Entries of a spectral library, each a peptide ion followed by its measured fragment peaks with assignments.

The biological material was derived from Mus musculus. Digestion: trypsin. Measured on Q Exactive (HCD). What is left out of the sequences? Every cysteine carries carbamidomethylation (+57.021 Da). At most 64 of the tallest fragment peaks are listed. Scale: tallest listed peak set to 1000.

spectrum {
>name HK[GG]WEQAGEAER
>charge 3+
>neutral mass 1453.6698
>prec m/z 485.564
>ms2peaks
101.071 (106) "Q immonium"
102.055 (89) "E immonium"
110.071 (257) "H immonium"
115.050 (79)
129.066 (76) "int. AG"
129.102 (89)
130.065 (260)
141.066 (39)
155.093 (56)
159.092 (64) "W immonium"
175.119 (207) "y1"
183.077 (38)
187.071 (81) "int. GE"
240.098 (47) "int. EQ-H2O"
244.166 (34)
255.134 (79)
258.109 (57) "int. EQ"
266.161 (36)
269.648 (34)
283.645 (36) "b3++"
304.163 (61) "y2"
310.650 (38)
316.652 (55) "y6++"
319.656 (44)
323.182 (41)
325.165 (81)
328.169 (56)
334.170 (77)
339.161 (93) "b4-H2O++"
348.166 (128) "b4++"
355.175 (43)
356.679 (137)
358.173 (37) "y3-NH3"
371.677 (81) "y7-H2O++"
375.199 (346) "y3"
380.204 (100) "b2"
383.686 (45)
387.686 (67)
394.678 (56)
396.692 (60)
401.684 (37)
403.190 (72) "b5-H2O++"
403.685 (56) "b5-NH3++"
412.195 (83) "b5++"
416.197 (80)
425.202 (103)
430.197 (47)
435.869 (37)
438.710 (35) "b6-H2O++"
439.201 (42) "b6-NH3++"
441.870 (59)
454.875 (34)
460.878 (68)
504.241 (163) "y4"
543.249 (35) "y5-H2O"
548.269 (55) "b3-H2O"
561.262 (1000) "y5"
566.282 (58) "b3"
632.299 (587) "y6"
695.325 (82) "b4"
743.331 (144) "y7-NH3"
760.359 (74) "y7"
823.380 (63) "b5"
854.357 (37)
}
Estimated confidence: 99%